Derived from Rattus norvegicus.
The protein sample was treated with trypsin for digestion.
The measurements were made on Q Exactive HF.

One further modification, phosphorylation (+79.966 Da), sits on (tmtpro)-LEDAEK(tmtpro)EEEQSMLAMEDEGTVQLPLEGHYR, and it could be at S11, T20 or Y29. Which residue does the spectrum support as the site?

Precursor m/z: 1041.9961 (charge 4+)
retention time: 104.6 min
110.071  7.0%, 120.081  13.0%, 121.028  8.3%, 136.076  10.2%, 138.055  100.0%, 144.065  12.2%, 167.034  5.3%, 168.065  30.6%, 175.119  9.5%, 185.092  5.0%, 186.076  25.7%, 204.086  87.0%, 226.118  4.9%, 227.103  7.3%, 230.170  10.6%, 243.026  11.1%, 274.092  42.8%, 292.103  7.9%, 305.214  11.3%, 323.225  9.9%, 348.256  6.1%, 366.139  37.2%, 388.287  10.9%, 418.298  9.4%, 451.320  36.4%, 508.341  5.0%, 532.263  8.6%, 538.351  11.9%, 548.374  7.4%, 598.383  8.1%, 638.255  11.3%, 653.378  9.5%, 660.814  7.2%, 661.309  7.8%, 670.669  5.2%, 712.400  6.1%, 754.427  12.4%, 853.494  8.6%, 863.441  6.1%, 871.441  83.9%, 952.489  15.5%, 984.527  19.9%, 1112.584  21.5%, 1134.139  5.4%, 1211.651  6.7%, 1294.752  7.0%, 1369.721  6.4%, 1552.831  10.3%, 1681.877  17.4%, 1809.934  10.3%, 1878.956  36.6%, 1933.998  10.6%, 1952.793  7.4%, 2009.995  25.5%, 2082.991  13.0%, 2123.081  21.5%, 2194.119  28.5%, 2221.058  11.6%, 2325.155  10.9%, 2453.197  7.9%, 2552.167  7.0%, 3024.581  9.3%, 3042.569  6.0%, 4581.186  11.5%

The ion evidence from y12 at 1369.721, b13 at 2221.058 and b16 at 2552.167 matches a modified S11 and not a modification on T20. The assignment to S11 agrees with y7 at 871.441, y8 at 984.527 and y9 at 1112.584, while the assignment to Y29 does not. The site is S11, and the peptide is written (tmtpro)-LEDAEK(tmtpro)EEEQS(ph)MLAMEDEGTVQLPLEGHYR.

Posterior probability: 99%
Fragment matches: {"871.441": "y7", "1878.956": "b11-H3PO4", "2194.119": "b14-H3PO4", "2009.995": "b12-H3PO4", "2123.081": "b13-H3PO4", "1112.584": "y9", "984.527": "y8", "1681.877": "b9", "2082.991": "prec²⁺", "2221.058": "b13", "305.214": "tag ion", "2325.155": "b15-H3PO4", "1809.934": "b10", "1552.831": "b8", "136.076": "immonium Y", "175.119": "y1", "418.298": "b1", "532.263": "y4", "661.309": "y5", "1294.752": "b6", "110.071": "immonium H", "2552.167": "b16", "1211.651": "y10", "1369.721": "y12", "712.400": "b7²⁺"}